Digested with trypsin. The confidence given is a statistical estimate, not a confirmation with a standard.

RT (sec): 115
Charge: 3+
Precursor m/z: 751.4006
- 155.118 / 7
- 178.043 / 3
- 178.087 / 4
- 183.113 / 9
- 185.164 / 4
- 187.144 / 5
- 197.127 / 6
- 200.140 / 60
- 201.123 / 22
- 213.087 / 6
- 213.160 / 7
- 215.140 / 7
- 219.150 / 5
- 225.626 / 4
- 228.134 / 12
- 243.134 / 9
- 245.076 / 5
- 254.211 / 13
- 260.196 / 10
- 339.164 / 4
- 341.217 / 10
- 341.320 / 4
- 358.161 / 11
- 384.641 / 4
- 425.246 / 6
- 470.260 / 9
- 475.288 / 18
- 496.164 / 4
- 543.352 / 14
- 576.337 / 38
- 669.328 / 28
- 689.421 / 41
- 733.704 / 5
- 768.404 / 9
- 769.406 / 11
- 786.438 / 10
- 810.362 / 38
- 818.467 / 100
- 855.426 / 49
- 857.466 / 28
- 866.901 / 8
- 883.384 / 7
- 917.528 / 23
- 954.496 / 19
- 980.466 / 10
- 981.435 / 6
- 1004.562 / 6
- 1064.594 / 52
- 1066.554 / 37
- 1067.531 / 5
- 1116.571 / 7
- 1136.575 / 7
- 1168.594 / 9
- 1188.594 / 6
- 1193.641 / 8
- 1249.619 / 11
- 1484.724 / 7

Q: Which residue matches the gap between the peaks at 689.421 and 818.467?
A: Gap: 129.046 | Match: glutamate (E) | Residue mass: 129.043

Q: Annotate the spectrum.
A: 260.196 -> y2 +LK; 475.288 -> y5 +SAG; 576.337 -> y6 +T; 689.421 -> y7 +I; 818.467 -> y8 +E; 917.528 -> y9 +V; 1064.594 -> y10 +F; 1193.641 -> y11 +E; 228.134 -> b2 +NI; 341.217 -> b3 +L; 470.260 -> b4 +E; 1188.594 -> b10; 200.140 -> a2; 187.144 -> internal IT-CO; 197.127 -> internal IT-H2O; 215.140 -> internal IT; 243.134 -> internal LE

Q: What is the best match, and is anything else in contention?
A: NILELYQNAEFVEITSAGLK
Confidence: confident

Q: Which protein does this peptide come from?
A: Inosine-5'-monophosphate dehydrogenase (guaB, P56088, Helicobacter pylori), residues 444 to 463.